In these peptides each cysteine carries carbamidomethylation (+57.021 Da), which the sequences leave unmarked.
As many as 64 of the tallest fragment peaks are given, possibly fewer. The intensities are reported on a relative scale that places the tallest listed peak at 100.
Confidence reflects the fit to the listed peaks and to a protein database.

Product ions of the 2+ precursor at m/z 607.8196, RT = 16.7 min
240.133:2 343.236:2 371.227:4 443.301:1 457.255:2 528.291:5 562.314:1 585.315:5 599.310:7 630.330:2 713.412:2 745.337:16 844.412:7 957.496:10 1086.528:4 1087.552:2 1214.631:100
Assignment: KEIVCGAPNAR
Match probability: 99%
Alternatives: none
Modifications: only the fixed ones; Chemical formula: C50H87N17O16S; Mass error: +0.7 ppm; Bond coverage: 7 of 10; Source protein: Phenylalanine--tRNA ligase beta subunit (pheT, Q9A9E5); Organism: Caulobacter vibrioides; Stretches of unproven order: P8-R11
Peak assignments: y4 = 457.255, y5 = 528.291, y6 = 585.315, y7 = 745.337, y8 = 844.412, y9 = 957.496, y10 = 1086.528, b3 = 371.227, b5 = 630.330, b2-H2O = 240.133, a3 = 343.236, precursor-NH3++ = 599.310, precursor = 1214.631

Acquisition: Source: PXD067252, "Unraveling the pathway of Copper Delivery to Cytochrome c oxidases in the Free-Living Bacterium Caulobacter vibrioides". The sample was prepared from Caulobacter vibrioides NA1000. Conditions of this sample: strain: NA1000; material: whole cells. The proteins had been digested by trypsin. The mass spectrometer used for acquisition was timsTOF Pro.